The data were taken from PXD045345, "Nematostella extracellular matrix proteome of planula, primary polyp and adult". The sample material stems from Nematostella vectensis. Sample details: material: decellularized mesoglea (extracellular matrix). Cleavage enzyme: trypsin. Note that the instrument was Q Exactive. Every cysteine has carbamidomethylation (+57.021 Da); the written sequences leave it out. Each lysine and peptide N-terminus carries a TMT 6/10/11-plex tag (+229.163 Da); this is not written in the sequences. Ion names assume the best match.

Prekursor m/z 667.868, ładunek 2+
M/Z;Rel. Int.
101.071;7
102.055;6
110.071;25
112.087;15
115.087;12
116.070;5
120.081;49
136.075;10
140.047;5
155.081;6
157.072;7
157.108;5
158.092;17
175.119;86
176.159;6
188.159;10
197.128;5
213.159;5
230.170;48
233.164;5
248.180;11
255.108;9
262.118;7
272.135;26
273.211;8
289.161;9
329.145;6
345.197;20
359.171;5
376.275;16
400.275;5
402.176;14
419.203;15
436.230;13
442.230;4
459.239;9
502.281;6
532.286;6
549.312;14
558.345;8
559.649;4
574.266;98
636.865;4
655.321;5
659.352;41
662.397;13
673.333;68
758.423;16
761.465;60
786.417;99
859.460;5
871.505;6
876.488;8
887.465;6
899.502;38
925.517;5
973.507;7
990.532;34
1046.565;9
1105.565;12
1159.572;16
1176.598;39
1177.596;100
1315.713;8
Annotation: y1 175.12 | y2 289.16 | y3 436.23 | y4 549.31 | y5 662.40 | y6 761.47 | y7 876.49 | y8 990.53 | b1 345.20 | b2 459.24 | b3 574.27 | b4 673.33 | b5 786.42 | b6 899.50 | b7 1046.57 | y1-H2O 157.11 | y1-NH3 158.09 | y2-NH3 272.14 | y3-NH3 419.20 | y4-NH3 532.29 | y7-NH3 859.46 | y8-NH3 973.51 | b4-H2O 655.32 | a5 758.42 | a6 871.51 | precursor-NH3²⁺ 659.35 | internal VI 213.16 | internal FN 262.12 | internal NDV 329.15 | internal NDVI 442.23 | imm R-NH3 112.09 | imm F 120.08 | tag ion 230.17
Likeliest peptide: DNDVIIFNR - very high
Calculated mass: 1333.7193 Da; Protein: DNA-directed RNA polymerase subunit (NEMVEDRAFT_v1g229643, A7S8F9); Species: Nematostella vectensis; Observed mass: 1333.721 Da; Order not shown by the fragments: none